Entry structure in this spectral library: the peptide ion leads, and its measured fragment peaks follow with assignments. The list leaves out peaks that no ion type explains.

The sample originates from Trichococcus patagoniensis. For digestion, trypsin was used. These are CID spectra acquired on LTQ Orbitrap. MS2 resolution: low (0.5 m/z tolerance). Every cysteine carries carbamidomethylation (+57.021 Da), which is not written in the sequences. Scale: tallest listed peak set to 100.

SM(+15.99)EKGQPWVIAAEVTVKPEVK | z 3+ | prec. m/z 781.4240
472.1;27.8 y4
473.0;7.0 y4 13C
530.4;28.1 b9 2+
585.8;9.8 y11 2+
586.7;11.9 b10 2+
600.2;25.5 y5
601.3;12.8 y5 13C
622.2;17.8 b11 2+
642.3;10.9 y12 2+
657.8;18.9 b12 2+
677.4;31.4 b6
699.5;19.2 y6
763.2;24.9 b14-H2O 2+ or b14-NH3 2+
771.9;19.7 b14 2+
800.3;48.5 y7
801.5;15.7 y7 13C
822.5;6.6 b15 2+
833.6;14.4 y15 2+
863.0;15.7 b16-H2O 2+
899.4;26.3 y8
900.3;11.3 y8 13C
926.4;52.9 y17 2+
960.4;10.4 b8
990.0;19.7 y18 2+
1028.6;23.9 y9
1029.6;8.7 y9 13C
1049.2;100.0 b19 2+
1059.5;27.7 b9
1060.5;9.1 b9 13C
1098.8;27.8 b20 2+
1099.5;19.5 y10
1100.3;14.7 y10 13C
1170.4;23.5 y11
1171.3;10.5 y11 13C
1172.3;23.4 b10
1173.2;8.5 b10 13C
ID confidence: confident

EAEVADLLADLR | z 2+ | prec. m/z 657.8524
288.3;21.8 y2
311.8;4.0 b3-H2O
408.1;14.1 y7 2+
429.0;7.1 b4
474.2;19.3 y4
499.9;21.6 b5
557.7;46.4 y10 2+
596.9;7.2 b6-H2O
700.3;22.2 y6
727.9;36.5 b7
815.3;28.7 y7
886.5;44.2 y8
887.3;20.0 y8 13C
912.2;100.0 b9
985.4;30.7 y9
ID confidence: confident